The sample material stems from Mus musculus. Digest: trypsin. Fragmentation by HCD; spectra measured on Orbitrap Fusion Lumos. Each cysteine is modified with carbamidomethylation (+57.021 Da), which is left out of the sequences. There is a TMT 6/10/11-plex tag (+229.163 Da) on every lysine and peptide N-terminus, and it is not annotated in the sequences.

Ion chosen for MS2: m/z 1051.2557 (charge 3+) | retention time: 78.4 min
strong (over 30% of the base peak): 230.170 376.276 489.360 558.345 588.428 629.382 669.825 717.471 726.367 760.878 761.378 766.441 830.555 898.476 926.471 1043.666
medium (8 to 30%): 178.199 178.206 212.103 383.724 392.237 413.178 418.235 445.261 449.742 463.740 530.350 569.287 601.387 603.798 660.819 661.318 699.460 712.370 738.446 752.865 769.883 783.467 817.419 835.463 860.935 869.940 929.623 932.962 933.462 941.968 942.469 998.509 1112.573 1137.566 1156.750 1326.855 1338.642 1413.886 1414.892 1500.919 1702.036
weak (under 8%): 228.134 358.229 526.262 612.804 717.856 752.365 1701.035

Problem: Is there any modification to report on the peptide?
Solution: Negative.

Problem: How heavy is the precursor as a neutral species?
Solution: It comes to 3150.745 Da, via (m/z − 1.00728) × 3.

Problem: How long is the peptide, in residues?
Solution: Residues: 26.

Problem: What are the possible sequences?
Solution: GASIAHCPNSNLSLSSGLLNVLEVLK, probability 0.99

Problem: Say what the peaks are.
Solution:
int PN 212.103
int NL 228.134
tag ion 230.170
b2 358.229
y1 376.276
b6(2+) 383.724
int PNSN 413.178
b3 445.261
b7(2+) 463.740
y2 489.360
int PNSNL 526.262
a4 530.350
b4 558.345
b9(2+) 569.287
y3 588.428
a5 601.387
b10-18(2+) 603.798
b10(2+) 612.804
b5 629.382
b11-18(2+) 660.819
b11-18(2+) isotope 661.318
b11(2+) 669.825
y4-18 699.460
y4 717.471
b12-17(2+) 717.856
b12(2+) 726.367
a6 738.446
b13-18(2+) 760.878
b13-18(2+) isotope 761.378
b6 766.441
b13(2+) 769.883
b14-18(2+) 817.419
y5 830.555
b15-18(2+) 860.935
b15(2+) 869.940
a7 898.476
b7 926.471
y6 929.623
b17-18(2+) 932.962
b17-17(2+) 933.462
b17(2+) 941.968
b17(2+) isotope 942.469
b18(2+) 998.509
y7 1043.666
b9 1137.566
y8 1156.750
y10 1326.855
b11 1338.642
y11 1413.886
y11 isotope 1414.892
y12 1500.919
y14 1701.035
y14 isotope 1702.036